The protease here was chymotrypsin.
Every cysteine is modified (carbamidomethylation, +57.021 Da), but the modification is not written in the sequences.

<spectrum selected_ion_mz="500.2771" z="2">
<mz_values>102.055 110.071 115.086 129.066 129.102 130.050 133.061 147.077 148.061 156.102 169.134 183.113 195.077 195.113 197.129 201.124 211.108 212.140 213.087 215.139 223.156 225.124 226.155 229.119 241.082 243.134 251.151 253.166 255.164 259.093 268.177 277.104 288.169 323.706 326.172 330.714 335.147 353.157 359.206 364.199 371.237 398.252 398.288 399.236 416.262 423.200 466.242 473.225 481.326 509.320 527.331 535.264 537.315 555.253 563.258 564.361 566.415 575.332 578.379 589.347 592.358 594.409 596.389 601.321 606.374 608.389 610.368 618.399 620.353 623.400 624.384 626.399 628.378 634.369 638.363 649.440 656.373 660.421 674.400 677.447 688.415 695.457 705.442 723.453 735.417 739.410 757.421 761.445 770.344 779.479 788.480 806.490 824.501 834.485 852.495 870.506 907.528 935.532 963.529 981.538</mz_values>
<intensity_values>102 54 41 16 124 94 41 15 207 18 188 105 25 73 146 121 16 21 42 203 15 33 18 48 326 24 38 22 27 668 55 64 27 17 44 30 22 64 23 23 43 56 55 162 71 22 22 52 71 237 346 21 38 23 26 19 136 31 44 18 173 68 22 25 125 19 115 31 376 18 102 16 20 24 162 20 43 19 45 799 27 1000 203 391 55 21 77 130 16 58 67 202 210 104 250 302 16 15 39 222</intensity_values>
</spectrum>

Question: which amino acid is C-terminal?
E, glutamate.

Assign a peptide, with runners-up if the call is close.
ELRKPVEE
Posterior probability: 99%
Other possibilities: none

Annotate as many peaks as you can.
102.055 (a1) | 130.050 (y1-H2O) | 148.061 (y1) | 215.139 (a2) | 225.124 (b2-H2O) | 243.134 (b2) | 255.164 (b4-H2O 2+) | 259.093 (y2-H2O) | 277.104 (y2) | 326.172 (int. PVE) | 371.237 (a3) | 398.288 (int. LRK) | 399.236 (b3) | 473.225 (y4) | 481.326 (int. RKPV) | 509.320 (b4-H2O) | 527.331 (b4) | 596.389 (a5) | 601.321 (y5) | 606.374 (b5-H2O) | 624.384 (b5) | 695.457 (a6) | 705.442 (b6-H2O) | 723.453 (b6) | 739.410 (y6-H2O) | 757.421 (y6) | 824.501 (a7) | 834.485 (b7-H2O) | 852.495 (b7) | 870.506 (y7)